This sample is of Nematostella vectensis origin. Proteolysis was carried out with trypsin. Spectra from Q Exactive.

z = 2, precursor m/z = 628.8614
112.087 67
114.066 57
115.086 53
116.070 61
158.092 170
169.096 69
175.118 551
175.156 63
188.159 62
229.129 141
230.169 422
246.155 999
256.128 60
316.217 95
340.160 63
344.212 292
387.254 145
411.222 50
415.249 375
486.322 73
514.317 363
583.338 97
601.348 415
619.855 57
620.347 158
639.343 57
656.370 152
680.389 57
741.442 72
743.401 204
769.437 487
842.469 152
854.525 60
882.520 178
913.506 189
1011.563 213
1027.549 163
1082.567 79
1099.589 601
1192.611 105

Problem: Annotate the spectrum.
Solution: 175.118 is y1, 246.155 is y2, 656.370 is y6, 743.401 is y7, 842.469 is y8, 913.506 is y9, 344.212 is b1, 415.249 is b2, 514.317 is b3, 601.348 is b4, 769.437 is b6, 882.520 is b7, 1011.563 is b8, 158.092 is y1-NH3, 229.129 is y2-NH3, 639.343 is y6-NH3, 583.338 is b4-H2O, 680.389 is b5-H2O, 316.217 is a1, 387.254 is a2, 486.322 is a3, 741.442 is a6, 854.525 is a7, 619.855 is prec-H2O^2, 620.347 is prec-NH3^2, 169.096 is internal-PA, 256.128 is internal-SPA, 411.222 is internal-PAIE, 112.087 is immonium R-NH3, 230.169 is whole tag

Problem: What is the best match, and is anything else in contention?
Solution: [TMT6plex]-NAVSPAIEAR
Match probability: 99%

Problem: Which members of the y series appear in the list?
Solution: y1, y2, y6, y7, y8 and y9.

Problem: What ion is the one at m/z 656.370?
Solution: The peak at m/z 656.370 is y6: the last 6 residues (PAIEAR), charge 1+.

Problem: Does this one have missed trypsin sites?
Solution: None present.

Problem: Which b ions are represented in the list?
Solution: b1, b2, b3, b4, b6, b7 and b8.